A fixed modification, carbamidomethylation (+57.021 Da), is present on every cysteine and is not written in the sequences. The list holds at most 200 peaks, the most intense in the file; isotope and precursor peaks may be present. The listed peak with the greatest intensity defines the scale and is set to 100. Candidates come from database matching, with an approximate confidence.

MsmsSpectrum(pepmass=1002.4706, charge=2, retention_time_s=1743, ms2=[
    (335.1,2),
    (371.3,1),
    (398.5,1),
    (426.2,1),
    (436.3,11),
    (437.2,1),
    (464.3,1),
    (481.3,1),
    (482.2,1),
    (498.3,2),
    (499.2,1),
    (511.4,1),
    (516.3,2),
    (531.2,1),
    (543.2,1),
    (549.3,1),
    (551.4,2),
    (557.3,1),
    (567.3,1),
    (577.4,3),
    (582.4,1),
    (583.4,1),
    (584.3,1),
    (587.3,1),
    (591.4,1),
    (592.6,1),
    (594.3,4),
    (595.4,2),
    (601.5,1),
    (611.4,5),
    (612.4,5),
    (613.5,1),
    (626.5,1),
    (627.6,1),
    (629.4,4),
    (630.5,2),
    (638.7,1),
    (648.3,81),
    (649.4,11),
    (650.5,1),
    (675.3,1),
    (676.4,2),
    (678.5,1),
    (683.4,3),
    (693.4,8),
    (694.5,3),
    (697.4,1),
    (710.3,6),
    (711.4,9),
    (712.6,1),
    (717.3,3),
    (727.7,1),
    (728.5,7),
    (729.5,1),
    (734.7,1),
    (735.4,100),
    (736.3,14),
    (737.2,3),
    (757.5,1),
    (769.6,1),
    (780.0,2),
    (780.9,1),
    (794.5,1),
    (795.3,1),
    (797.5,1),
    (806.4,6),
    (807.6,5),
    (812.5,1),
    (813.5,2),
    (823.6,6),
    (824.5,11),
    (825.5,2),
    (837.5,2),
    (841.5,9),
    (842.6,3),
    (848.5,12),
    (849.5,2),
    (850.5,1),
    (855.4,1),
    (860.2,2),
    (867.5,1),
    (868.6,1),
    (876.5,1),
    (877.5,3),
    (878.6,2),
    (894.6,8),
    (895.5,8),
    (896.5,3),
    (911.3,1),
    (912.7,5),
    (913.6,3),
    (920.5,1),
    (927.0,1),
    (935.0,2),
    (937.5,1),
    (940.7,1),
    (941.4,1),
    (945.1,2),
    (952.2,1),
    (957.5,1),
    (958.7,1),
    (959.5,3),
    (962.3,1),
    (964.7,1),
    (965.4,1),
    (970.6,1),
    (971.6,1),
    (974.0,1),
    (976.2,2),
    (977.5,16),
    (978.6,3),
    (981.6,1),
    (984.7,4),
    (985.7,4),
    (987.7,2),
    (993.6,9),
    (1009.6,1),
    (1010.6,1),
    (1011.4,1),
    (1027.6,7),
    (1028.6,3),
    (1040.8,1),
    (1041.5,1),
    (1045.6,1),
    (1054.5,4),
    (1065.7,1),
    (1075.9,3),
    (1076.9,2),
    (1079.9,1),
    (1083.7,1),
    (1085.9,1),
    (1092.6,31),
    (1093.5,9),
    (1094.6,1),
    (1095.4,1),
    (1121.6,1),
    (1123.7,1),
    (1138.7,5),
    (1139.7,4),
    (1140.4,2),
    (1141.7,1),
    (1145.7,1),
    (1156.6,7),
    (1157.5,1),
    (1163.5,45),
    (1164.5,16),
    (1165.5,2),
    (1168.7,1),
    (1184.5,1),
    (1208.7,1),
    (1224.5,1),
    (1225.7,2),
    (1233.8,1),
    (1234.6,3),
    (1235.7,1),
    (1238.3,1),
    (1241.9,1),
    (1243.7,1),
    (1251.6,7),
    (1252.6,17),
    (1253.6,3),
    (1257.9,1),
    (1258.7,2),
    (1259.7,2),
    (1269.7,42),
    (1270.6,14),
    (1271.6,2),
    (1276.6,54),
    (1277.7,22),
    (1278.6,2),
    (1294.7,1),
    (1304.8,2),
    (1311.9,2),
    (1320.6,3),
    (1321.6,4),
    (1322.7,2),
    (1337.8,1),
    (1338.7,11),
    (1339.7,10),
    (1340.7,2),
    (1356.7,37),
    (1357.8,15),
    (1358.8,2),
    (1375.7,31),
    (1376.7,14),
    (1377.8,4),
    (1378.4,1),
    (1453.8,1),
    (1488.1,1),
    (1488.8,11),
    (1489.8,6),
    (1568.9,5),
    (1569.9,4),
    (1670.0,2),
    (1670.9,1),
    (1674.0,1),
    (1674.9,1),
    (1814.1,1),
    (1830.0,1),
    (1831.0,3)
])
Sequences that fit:
1. TNDGQIVLADEISPDTCR 99%
Modifications: only the fixed ones
Molecular formula: C81H134N24O33S
Calculated monoisotopic mass: 2002.9266 Da
Error: +0.0 ppm
Matched intensity: 77%
Cleavages seen: 13 of 17
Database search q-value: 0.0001
Neutral mass: 2002.927 Da
Peak labels:
335.1 → y2
436.3 → y3
551.4 → y4
648.3 → y5
735.4 → y6
848.5 → y7
977.5 → y8
1092.6 → y9
1163.5 → y10
1276.6 → y11
1375.7 → y12
1488.8 → y13
837.5 → y15 2+
629.4 → b6
728.5 → b7
841.5 → b8
912.7 → b9
1027.6 → b10
1156.6 → b11
1269.7 → b12
1356.7 → b13
1568.9 → b15
717.3 → y6-H2O
959.5 → y8-H2O
611.4 → b6-H2O
612.4 → b6-NH3
710.3 → b7-H2O
711.4 → b7-NH3
823.6 → b8-H2O
824.5 → b8-NH3
894.6 → b9-H2O
1138.7 → b11-H2O
1251.6 → b12-H2O
1252.6 → b12-NH3
1338.7 → b13-H2O
993.6 → prec-H2O 2+
437.2 → y3 M+1
613.5 → b6-NH3 M+1
630.5 → b6 M+1
649.4 → y5 M+1
712.6 → b7-NH3 M+1
729.5 → b7 M+1
736.3 → y6 M+1
825.5 → b8-NH3 M+1
842.6 → b8 M+1
849.5 → y7 M+1
913.6 → b9 M+1
978.6 → y8 M+1
1028.6 → b10 M+1
1093.5 → y9 M+1
1157.5 → b11 M+1
1164.5 → y10 M+1
1253.6 → b12-NH3 M+1
1270.6 → b12 M+1
1277.7 → y11 M+1
1357.8 → b13 M+1
1376.7 → y12 M+1
1489.8 → y13 M+1
1569.9 → b15 M+1

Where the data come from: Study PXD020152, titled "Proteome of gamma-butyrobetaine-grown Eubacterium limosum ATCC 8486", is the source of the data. The sample analysed here came from Eubacterium limosum. Sample conditions: strain: ATCC 8486; genome: CP019962.1; material: cells; treatment: gamma-butyrobetaine as growth substrate; dose: 50 mM; medium: defined anaerobic low salt medium. The peptides come from proteins digested with trypsin. Instrument: Orbitrap Fusion. The fragment scans are low resolution (about ±0.5 m/z).